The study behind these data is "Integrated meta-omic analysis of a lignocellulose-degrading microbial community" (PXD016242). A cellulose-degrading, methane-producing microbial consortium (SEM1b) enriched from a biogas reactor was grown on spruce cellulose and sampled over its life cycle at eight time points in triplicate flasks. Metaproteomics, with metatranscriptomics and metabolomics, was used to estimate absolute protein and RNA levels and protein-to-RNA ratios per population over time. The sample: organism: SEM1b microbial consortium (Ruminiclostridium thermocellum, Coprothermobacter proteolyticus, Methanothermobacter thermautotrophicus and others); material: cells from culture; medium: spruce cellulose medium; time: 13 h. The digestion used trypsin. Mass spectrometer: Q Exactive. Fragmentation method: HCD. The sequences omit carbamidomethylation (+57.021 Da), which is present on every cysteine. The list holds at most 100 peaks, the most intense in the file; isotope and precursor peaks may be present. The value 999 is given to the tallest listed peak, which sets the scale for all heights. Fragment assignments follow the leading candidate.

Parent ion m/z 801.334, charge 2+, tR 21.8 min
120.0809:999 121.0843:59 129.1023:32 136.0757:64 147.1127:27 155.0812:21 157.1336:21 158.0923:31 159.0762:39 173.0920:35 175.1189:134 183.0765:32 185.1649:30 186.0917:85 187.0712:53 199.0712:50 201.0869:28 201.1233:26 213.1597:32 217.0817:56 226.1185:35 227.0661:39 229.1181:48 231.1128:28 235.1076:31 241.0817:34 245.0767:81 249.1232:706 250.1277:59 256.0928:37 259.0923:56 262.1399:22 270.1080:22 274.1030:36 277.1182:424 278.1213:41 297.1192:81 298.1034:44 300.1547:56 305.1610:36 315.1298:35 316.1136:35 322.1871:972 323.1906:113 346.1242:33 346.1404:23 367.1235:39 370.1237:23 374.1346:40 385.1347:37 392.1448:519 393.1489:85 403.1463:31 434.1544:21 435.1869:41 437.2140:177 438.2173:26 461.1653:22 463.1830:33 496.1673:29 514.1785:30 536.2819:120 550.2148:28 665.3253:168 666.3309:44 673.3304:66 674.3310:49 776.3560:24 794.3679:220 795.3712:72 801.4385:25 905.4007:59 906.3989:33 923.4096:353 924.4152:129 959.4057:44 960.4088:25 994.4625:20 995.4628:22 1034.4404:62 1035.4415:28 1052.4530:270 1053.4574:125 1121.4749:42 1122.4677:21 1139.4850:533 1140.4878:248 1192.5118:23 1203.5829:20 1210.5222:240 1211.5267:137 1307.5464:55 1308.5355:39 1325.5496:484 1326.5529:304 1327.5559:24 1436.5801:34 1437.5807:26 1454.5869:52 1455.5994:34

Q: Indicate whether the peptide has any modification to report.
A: No reportable modification.

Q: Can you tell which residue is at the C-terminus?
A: Arginine, written R.

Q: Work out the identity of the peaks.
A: [(120.0809, "immonium F"), (121.0843, "immonium F iso1"), (158.0923, "y1-NH3"), (159.0762, "internal AS"), (175.1189, "y1"), (187.0712, "internal DA"), (199.0712, "internal SE-H2O"), (201.1233, "internal EV-CO"), (217.0817, "internal SE"), (227.0661, "internal ED-H2O"), (229.1181, "internal EV"), (241.0817, "internal EE-H2O"), (245.0767, "internal ED"), (249.1232, "a2"), (250.1277, "a2 iso1"), (256.0928, "internal DAS-H2O"), (259.0923, "internal EE"), (274.1030, "internal DAS"), (277.1182, "b2"), (278.1213, "b2 iso1"), (298.1034, "internal EDA-H2O"), (305.1610, "y2-NH3"), (316.1136, "internal EDA"), (322.1871, "y2"), (323.1906, "y2 iso1"), (346.1242, "internal SEE"), (374.1346, "b3-H2O"), (392.1448, "b3"), (393.1489, "b3 iso1"), (403.1463, "internal EDAS"), (435.1869, "a4"), (437.2140, "y3"), (438.2173, "y3 iso1"), (463.1830, "b4"), (536.2819, "y4"), (550.2148, "b5"), (665.3253, "y5"), (666.3309, "y5 iso1"), (776.3560, "y6-H2O"), (794.3679, "y6"), (795.3712, "y6 iso1"), (905.4007, "y7-H2O"), (906.3989, "y7-H2O iso1"), (923.4096, "y7"), (924.4152, "y7 iso1"), (1034.4404, "y8-H2O"), (1035.4415, "y8-H2O iso1"), (1052.4530, "y8"), (1053.4574, "y8 iso1"), (1121.4749, "y9-H2O"), (1139.4850, "y9"), (1140.4878, "y9 iso1"), (1192.5118, "y10-H2O"), (1210.5222, "y10"), (1211.5267, "y10 iso1"), (1307.5464, "y11-H2O"), (1325.5496, "y11"), (1326.5529, "y11 iso1"), (1327.5559, "y11 iso2"), (1436.5801, "y12-H2O"), (1437.5807, "y12-H2O iso1"), (1454.5869, "y12"), (1455.5994, "y12 iso1")]

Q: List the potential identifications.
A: FEDASEEEEVDFR (99%)

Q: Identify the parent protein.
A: Vitamin B12-dependent ribonucleotide reductase (Cthe_0053, A3DBG5, Acetivibrio thermocellus), residues 736 to 748.

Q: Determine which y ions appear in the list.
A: y1, y2, y3, y4, y5, y6, y7, y8, y9, y10, y11 and y12.

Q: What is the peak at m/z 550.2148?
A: You are looking at b5 at m/z 550.2148, which corresponds to the first 5 residues (FEDAS), charge 1+.

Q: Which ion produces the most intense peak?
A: You are looking at immonium F at m/z 120.0809, which corresponds to the immonium ion of phenylalanine.